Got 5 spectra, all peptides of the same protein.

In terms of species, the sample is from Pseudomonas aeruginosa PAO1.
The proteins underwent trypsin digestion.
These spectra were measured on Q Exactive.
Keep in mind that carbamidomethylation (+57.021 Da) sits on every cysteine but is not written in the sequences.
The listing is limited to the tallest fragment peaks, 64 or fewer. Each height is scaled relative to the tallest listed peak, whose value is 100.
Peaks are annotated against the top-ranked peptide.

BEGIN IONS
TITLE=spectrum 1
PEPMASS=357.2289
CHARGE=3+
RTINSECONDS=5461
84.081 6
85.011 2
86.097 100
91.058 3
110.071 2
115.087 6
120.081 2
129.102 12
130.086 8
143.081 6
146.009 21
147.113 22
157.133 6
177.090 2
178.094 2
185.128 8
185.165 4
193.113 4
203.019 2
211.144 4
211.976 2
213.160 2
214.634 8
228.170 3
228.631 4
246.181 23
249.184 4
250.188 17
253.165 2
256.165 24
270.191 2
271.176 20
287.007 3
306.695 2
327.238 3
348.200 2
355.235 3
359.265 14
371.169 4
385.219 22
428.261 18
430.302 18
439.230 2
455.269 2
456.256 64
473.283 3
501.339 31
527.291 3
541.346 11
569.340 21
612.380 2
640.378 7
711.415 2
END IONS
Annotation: y1 = 147.113 | y2 = 246.181 | y3 = 359.265 | y4 = 430.302 | y5 = 501.339 | b2 = 270.191 | b3 = 385.219 | b3++ = 193.113 | b4 = 456.256 | b4++ = 228.631 | b5 = 569.340 | b6 = 640.378 | b7 = 711.415 | y1-H2O = 129.102 | y1-NH3 = 130.086 | y2-H2O = 228.170 | b2-NH3 = 253.165 | b4-NH3 = 439.230 | a4 = 428.261 | a5 = 541.346 | a6 = 612.380 | internal-AA-CO = 115.087 | internal-AA = 143.081 | internal-AI-CO = 157.133 | internal-AI = 185.128 | internal-LV-CO = 185.165 | internal-LV = 213.160 | internal-AIA = 256.165 | internal-AALV = 355.235 | immonium K-NH3 = 84.081 | immonium L/I = 86.097
Sequences that fit:
1. IRDAIAALVK (very high)

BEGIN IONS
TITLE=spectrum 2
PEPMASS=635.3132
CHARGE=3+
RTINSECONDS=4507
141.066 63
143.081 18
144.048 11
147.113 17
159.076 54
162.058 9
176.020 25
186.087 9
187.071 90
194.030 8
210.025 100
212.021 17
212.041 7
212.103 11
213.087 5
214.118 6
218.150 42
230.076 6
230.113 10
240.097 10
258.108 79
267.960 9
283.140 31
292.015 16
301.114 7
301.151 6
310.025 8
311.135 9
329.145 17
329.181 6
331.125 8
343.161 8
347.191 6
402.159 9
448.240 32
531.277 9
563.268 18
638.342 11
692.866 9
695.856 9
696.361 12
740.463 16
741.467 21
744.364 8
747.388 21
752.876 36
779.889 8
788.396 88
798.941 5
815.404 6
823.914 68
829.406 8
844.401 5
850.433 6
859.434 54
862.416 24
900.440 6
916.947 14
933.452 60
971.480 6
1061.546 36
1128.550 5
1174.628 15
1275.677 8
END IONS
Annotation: y1 = 147.113 | y2 = 218.150 | y3 = 347.191 | y4 = 448.240 | y5 = 563.268 | y7 = 747.388 | y8 = 862.416 | y9 = 933.452 | y10 = 1061.546 | y10++ = 531.277 | y11 = 1174.628 | y12 = 1275.677 | y12++ = 638.342 | y13++ = 695.856 | y14++ = 752.876 | y15++ = 788.396 | y16++ = 823.914 | y17++ = 859.434 | y18++ = 916.947 | b2 = 187.071 | b3 = 258.108 | b4 = 329.145 | b10 = 971.480 | y3-H2O = 329.181 | y8-H2O = 844.401 | y14-NH3++ = 744.364 | y15-NH3++ = 779.889 | y16-NH3++ = 815.404 | y17-H2O++ = 850.433 | b3-H2O = 240.097 | b4-H2O = 311.135 | a2 = 159.076 | a3 = 230.113 | a4 = 301.151 | internal-AA = 143.081 | internal-AN = 186.087 | internal-AAA = 214.118 | internal-ND = 230.076 | internal-AND = 301.114 | internal-NDT = 331.125 | internal-ANDT = 402.159 | y13++ isotope = 696.361
Sequences that fit:
1. ADAAANDTLKADLADTEAK (very high)

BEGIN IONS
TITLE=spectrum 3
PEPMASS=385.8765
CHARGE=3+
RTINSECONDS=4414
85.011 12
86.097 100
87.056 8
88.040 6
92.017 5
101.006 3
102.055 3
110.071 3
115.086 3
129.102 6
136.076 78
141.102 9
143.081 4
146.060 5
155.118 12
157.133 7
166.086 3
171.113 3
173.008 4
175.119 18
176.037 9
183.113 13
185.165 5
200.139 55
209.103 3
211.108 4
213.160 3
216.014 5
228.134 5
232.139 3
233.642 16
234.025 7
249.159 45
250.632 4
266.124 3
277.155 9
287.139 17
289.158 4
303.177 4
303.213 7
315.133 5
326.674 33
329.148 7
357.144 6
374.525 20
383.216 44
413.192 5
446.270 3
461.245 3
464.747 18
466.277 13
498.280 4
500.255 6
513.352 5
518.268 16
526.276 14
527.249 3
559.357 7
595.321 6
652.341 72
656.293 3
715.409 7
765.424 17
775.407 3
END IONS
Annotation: y1 = 175.119 | y2 = 303.213 | y3 = 466.277 | y3++ = 233.642 | y4 = 595.321 | y5 = 652.341 | y5++ = 326.674 | y6 = 765.424 | y6++ = 383.216 | y7++ = 464.747 | b2 = 228.134 | y4-H2O++ = 289.158 | b2-NH3 = 211.108 | a1 = 87.056 | a2 = 200.139 | internal-LG = 171.113 | internal-IY-CO = 249.159 | internal-IY = 277.155 | immonium L/I = 86.097 | immonium E = 102.055 | immonium Y = 136.076
Sequences that fit:
1. NIYLGEYKR (very high)

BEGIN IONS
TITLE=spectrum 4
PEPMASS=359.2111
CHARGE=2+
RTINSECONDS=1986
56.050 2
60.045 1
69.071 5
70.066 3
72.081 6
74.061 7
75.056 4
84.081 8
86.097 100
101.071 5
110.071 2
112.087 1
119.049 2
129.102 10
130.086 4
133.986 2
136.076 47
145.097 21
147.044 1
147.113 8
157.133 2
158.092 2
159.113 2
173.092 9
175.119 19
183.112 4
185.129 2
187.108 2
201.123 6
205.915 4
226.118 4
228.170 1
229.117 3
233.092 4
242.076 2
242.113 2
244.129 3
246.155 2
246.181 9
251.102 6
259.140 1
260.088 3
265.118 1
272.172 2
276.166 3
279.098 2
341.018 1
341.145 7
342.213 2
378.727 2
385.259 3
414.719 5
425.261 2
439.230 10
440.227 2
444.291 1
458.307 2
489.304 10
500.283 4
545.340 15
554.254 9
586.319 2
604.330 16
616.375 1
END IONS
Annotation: y1 = 147.113 | y2 = 246.181 | y5 = 489.304 | y6 = 604.330 | b2 = 229.117 | y1-H2O = 129.102 | y1-NH3 = 130.086 | y2-H2O = 228.170 | y6-H2O = 586.319 | a2 = 201.123 | internal-GSV-H2O = 226.118 | internal-DGS-H2O = 242.076 | internal-GSV = 244.129 | internal-DGS = 260.088 | immonium S = 60.045 | immonium V = 72.081 | immonium K-NH3 = 84.081 | immonium L/I = 86.097
Sequences that fit:
1. IDGSVVK (high)

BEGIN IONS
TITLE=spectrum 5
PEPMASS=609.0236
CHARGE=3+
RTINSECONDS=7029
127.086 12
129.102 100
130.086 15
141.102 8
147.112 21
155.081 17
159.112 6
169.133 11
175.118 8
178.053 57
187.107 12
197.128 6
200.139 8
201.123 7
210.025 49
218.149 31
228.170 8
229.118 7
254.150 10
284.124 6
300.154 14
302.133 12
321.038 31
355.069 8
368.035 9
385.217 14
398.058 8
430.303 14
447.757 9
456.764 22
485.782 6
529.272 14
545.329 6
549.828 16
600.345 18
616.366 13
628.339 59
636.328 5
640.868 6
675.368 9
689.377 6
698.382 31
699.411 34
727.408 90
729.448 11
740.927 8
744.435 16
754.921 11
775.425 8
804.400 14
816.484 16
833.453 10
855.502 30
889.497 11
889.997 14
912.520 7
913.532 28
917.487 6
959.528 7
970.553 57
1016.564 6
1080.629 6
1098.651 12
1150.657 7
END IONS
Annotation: y1 = 147.112 | y2 = 218.149 | y3++ = 159.112 | y4 = 430.303 | y5 = 545.329 | y6 = 616.366 | y7 = 729.448 | y8 = 816.484 | y9 = 913.532 | y10 = 970.553 | y10++ = 485.782 | y11 = 1098.651 | y11++ = 549.828 | b3 = 385.217 | b5 = 529.272 | b6 = 628.339 | b7 = 727.408 | b8 = 855.502 | b9 = 912.520 | b9++ = 456.764 | b13++ = 640.868 | b14++ = 698.382 | b15++ = 754.921 | y1-H2O = 129.102 | y1-NH3 = 130.086 | y2-H2O = 200.139 | y2-NH3 = 201.123 | y11-H2O = 1080.629 | b2-NH3++ = 127.086 | b9-H2O++ = 447.757 | b14-H2O++ = 689.377 | a6 = 600.345 | a7 = 699.411 | internal-GP = 155.081 | internal-SV = 187.107 | internal-VK = 228.170 | internal-ID = 229.118 | internal-LAD = 300.154
Sequences that fit:
1. RIDGSVVKGPSLADLVAK (very high)

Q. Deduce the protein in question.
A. Insulin-cleaving metalloproteinase outer membrane protein (icmP, Q9HW32).

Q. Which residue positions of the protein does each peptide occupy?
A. NIYLGEYKR (337-345), RIDGSVVKGPSLADLVAK (345-362), IDGSVVK (346-352), ADAAANDTLKADLADTEAK (363-381), IRDAIAALVK (411-420).

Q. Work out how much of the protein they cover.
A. They cover 12% of the protein, 55 of its 446 residues.